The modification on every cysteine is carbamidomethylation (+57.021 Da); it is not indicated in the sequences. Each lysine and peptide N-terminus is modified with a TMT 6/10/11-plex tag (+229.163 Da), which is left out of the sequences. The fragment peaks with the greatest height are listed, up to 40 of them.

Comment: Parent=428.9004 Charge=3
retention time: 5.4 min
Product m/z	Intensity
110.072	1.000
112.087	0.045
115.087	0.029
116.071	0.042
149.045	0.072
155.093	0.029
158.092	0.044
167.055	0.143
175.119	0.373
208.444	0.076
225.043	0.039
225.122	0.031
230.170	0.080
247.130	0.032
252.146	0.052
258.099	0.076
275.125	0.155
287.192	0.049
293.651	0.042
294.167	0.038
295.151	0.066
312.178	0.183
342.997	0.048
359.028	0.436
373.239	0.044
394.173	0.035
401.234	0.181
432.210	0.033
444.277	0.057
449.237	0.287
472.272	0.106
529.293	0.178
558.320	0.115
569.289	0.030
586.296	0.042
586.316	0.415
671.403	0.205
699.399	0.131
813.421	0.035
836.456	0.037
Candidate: GNAGGLHHHR (99%)
Monoisotopic mass: 1283.6798 Da
Matched intensity: 79%
Cleavages seen: 9 of 9
Source protein: Large ribosomal subunit protein uL15 (RPL27A, P46776)
Organism: Homo sapiens
Labelled peaks:
imm(H): 110.07
b5: 586.32
y1: 175.12
y3: 449.24
a6: 671.40
y2: 312.18
b2: 401.23
b4: 529.29
internal HH: 275.13
b6: 699.40
a5: 558.32
b3: 472.27
cleaved tag: 230.17
y2-NH3: 295.15
a3: 444.28
b1: 287.19
imm(R-NH3): 112.09
y1-NH3: 158.09
a2: 373.24
y4²⁺: 293.65
y4: 586.30
y2-H2O: 294.17
b7: 836.46
y7: 813.42
y3-NH3: 432.21
internal HH-CO: 247.13
y3²⁺: 225.12
b5-NH3: 569.29

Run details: Taxon: Homo sapiens. Cleavage enzyme: trypsin. Spectra were acquired by HCD fragmentation; the instrument was Q Exactive HF.